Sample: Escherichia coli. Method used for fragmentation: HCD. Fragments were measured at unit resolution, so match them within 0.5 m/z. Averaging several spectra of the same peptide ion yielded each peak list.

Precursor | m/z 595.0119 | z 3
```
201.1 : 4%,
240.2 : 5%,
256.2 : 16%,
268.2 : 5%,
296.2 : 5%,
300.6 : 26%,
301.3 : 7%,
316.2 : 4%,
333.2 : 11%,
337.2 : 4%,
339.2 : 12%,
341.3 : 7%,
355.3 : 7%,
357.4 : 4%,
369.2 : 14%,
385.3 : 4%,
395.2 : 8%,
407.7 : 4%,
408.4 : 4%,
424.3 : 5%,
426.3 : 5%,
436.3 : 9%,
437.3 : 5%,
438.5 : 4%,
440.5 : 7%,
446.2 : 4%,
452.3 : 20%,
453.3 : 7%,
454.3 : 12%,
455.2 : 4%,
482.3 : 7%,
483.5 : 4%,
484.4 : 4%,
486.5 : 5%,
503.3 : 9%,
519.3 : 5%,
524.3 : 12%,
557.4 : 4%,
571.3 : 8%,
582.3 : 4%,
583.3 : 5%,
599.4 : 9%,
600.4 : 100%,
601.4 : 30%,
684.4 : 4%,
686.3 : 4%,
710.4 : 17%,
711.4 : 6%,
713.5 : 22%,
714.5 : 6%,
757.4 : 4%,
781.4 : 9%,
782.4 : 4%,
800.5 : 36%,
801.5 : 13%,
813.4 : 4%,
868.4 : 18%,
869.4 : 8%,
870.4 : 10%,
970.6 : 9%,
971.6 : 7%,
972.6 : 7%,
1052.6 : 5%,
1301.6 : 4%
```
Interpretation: ALALLSDEGLSLPGISVK (confidence 0.99)
Modifications: none
Formula: C80H139N19O26
Matched intensity: 57%
Backbone bonds with an ion: 12 of 17
Protein: Protein YecM (yecM, P52007)
Location: 129-146
Protein's organism: Escherichia coli
Order not shown by the fragments: A1-A3, S6-D7, S16-K18
Peak labels: 256.2: b3, 300.6: y6^2+, 316.2: y3-NH3, 333.2: y3, 341.3: a4, 357.4: y7^2+, 369.2: b4, 446.2: y4, 454.3: a5, 482.3: b5, 503.3: y5, 582.3: y6-H2O, 600.4: y6, 601.4: y6 13C, 684.4: b7, 713.5: y7, 714.5: y7 13C, 800.5: y8, 801.5: y8 13C, 813.4: b8, 870.4: b9, 970.6: y10, 1052.6: b11-H2O, 1301.6: y13